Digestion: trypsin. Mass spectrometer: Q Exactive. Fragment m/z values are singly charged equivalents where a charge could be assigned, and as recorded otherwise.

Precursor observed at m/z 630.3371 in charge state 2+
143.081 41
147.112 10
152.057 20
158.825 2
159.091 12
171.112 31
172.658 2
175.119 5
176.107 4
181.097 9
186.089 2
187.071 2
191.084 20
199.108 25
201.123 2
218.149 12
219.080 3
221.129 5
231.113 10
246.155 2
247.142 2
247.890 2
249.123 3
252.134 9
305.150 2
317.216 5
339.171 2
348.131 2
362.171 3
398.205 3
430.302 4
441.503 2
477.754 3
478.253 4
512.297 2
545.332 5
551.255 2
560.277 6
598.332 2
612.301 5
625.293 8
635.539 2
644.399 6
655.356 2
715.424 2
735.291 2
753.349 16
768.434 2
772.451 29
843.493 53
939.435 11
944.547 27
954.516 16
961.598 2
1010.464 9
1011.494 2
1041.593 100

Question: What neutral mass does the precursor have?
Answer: 1258.660 Da, where the mass equals 2 times (m/z − 1.00728).

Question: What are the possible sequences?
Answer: SMPTAGAVDLVAK
Posterior probability: 99%
Not ruled out: none found

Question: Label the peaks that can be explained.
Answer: y1 = 147.11; internal AV = 171.11; internal PT-H2O = 181.10; a2 = 191.08; internal PT = 199.11; y2-NH3 = 201.12; y2 = 218.15; b2 = 219.08; y3 = 317.22; internal PTAGA = 398.21; y4 = 430.30; y11-H2O²⁺ = 512.30; y5 = 545.33; y6 = 644.40; y7 = 715.42; y8 = 772.45; y9 = 843.49; y10 = 944.55; y11 = 1041.59

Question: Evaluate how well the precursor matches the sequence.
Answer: Against the calculated m/z of 630.3368, the error is +0.4 ppm.